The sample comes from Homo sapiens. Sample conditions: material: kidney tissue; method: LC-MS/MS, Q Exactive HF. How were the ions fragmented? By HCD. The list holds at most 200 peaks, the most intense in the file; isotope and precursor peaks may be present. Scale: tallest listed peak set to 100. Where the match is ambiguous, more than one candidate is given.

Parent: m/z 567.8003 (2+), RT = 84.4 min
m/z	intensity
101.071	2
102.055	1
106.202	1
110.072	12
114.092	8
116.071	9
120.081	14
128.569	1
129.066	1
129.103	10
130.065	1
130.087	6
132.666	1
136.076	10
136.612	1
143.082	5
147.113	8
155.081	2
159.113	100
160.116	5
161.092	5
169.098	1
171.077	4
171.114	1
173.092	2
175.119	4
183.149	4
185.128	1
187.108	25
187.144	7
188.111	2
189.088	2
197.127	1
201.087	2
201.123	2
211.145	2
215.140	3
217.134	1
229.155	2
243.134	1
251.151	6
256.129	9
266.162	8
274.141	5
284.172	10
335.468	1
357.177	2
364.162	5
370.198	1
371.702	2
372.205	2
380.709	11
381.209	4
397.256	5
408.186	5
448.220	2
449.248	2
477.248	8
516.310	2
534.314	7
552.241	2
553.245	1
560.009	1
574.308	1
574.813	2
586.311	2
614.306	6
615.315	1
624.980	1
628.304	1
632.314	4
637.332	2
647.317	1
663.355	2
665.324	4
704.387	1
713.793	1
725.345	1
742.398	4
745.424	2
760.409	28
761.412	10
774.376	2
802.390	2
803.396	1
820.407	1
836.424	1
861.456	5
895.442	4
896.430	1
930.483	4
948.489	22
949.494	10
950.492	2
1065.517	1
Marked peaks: 147.113 (y1 +K); 284.172 (y2 +H); 397.256 (y3 +L); 534.314 (y4 +H); 663.355 (y5 +E); 760.409 (y6 +P); 380.709 (y6^2); 861.456 (y7 +T); 948.489 (y8 +S); 187.108 (b2 +SV); 274.141 (b3 +S); 129.103 (y1-H2O); 130.087 (y1-NH3); 266.162 (y2-H2O); 742.398 (y6-H2O); 371.702 (y6-H2O^2); 930.483 (y8-H2O); 169.098 (b2-H2O); 256.129 (b3-H2O); 357.177 (b4-H2O); 159.113 (a2); 161.092 (int ST-CO); 171.077 (int ST-H2O); 189.088 (int ST); 251.151 (int HL); 364.162 (int PEH); 477.248 (int PEHL); 614.306 (int PEHLH); 102.055 (immonium E); 110.072 (immonium H); 160.116 (a2 isotope); 188.111 (b2 isotope); 381.209 (y6^2 isotope); 615.315 (int PEHLH isotope); 761.412 (y6 isotope); 949.494 (y8 isotope); 950.492 (y8 2nd isotope)
Possible sequences: {"SVSTPEHLHK": "99%"}
Mods: none | Backbone bonds with an ion: 8 of 9 | Protein's organism: Homo sapiens | Neutral mass: 1133.586 Da | Order taken from the database: S1-V2